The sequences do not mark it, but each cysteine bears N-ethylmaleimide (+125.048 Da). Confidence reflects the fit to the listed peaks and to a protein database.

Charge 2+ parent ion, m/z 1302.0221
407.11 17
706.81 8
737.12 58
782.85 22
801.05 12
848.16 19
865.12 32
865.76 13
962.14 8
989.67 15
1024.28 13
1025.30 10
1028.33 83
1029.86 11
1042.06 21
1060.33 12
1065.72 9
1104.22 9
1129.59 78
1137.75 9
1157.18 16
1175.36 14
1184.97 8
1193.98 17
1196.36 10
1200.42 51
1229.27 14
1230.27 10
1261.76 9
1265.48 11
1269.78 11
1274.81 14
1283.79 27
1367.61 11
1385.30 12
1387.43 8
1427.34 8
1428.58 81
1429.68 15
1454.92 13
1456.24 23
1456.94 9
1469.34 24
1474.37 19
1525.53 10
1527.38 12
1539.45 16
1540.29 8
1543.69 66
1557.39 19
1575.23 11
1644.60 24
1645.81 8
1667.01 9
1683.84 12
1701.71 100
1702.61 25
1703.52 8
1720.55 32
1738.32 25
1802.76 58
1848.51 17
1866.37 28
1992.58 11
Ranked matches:
1. ESCQCTGTDCATYQGSSVYPK (confidence 99%)
Modifications: only the fixed ones; Intensity explained: 72%; Backbone bonds with an ion: 13 of 20; Source protein: Tetraspanin-8 (Tspan8, Q8R3G9); Position in protein: 170-190; Species: Mus musculus; Neutral mass: 2602.030 Da
Matched peaks: 1701.71: y15+; 1028.33: y9+; 1428.58: y12+; 1129.59: y10+; 1543.69: y13+; 1802.76: y16+; 737.12: y7+; 1200.42: y11+; 1720.55: b13-H2O+; 865.12: y8+; 1866.37: b14+; 1738.32: b13+; 1702.61: y15+ isotope; 1644.60: y14+; 1456.24: b11-H2O+; 1042.06: b8-H2O+; 1474.37: b11+; 1557.39: b12-H2O+; 407.11: y3+; 1193.98: y19++; 1848.51: b14-H2O+; 1157.18: b9-H2O+; 1429.68: y12+ isotope; 1175.36: b9+; 1385.30: b10-H2O+; 801.05: b5+; 1060.33: b8+; 1992.58: b16-H2O+; 1575.23: b12+; 1525.53: y13-H2O+; 1184.97: y19-H2O++; 962.14: b15++

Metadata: Protease: trypsin. Peptides were fragmented with CID and the spectra were recorded on Orbitrap Fusion Lumos. Fragments were measured at unit resolution, so match them within 0.5 m/z.